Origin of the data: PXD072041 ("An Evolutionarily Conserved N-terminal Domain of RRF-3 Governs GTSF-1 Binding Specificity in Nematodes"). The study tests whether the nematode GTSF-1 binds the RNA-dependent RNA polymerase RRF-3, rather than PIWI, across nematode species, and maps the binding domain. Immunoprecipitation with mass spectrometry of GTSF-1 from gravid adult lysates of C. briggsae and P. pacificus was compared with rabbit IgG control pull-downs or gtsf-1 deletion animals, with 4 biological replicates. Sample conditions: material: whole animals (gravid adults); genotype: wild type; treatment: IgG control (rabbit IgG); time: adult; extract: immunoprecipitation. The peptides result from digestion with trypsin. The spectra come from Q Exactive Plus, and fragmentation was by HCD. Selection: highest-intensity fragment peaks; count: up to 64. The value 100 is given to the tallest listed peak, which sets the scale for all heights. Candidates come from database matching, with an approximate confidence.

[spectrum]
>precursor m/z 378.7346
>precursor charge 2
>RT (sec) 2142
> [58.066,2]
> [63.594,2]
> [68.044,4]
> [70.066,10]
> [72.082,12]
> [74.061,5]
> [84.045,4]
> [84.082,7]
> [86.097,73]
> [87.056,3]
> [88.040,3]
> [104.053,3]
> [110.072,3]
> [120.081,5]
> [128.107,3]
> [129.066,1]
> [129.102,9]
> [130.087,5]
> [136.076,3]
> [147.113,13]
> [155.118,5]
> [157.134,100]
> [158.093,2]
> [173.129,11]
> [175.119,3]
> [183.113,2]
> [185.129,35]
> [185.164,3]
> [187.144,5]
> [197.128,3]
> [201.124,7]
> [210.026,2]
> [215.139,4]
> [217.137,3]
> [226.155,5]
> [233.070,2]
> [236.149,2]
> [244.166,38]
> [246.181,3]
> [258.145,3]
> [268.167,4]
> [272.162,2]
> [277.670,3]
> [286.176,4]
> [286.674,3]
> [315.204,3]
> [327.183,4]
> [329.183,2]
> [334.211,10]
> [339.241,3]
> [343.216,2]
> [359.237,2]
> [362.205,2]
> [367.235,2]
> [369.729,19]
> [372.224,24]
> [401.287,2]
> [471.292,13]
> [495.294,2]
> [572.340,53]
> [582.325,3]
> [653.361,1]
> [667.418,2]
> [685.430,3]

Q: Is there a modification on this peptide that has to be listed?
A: No, none to report.

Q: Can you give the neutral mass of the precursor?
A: The neutral mass is 755.455 Da, from (m/z − 1.00728) × 2.

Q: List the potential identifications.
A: ALTVGAPK
Certainty: very high, 99%

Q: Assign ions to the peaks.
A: [(70.07, "immonium P"), (72.08, "immonium V"), (74.06, "immonium T"), (84.08, "immonium K-NH3"), (86.10, "immonium L/I"), (129.07, "GA internal"), (129.10, "y1-H2O"), (130.09, "y1-NH3"), (147.11, "y1"), (157.13, "a2"), (173.13, "TV-CO internal"), (183.11, "TV-H2O internal"), (185.13, "b2"), (187.14, "LT-CO internal"), (197.13, "LT-H2O internal"), (201.12, "TV internal"), (215.14, "LT internal"), (226.16, "y2-H2O"), (236.15, "y5(2+)"), (244.17, "y2"), (258.15, "TVG internal"), (268.17, "b3-H2O"), (277.67, "y6-H2O(2+)"), (286.18, "b3"), (286.67, "y6(2+)"), (315.20, "y3"), (329.18, "TVGA internal"), (334.21, "y7-H2O(2+)"), (343.22, "y7(2+)"), (367.24, "b4-H2O"), (369.73, "parent-H2O(2+)"), (372.22, "y4"), (471.29, "y5"), (495.29, "b6-H2O"), (572.34, "y6"), (667.42, "y7-H2O"), (685.43, "y7")]

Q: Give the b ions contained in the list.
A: b2 and b3.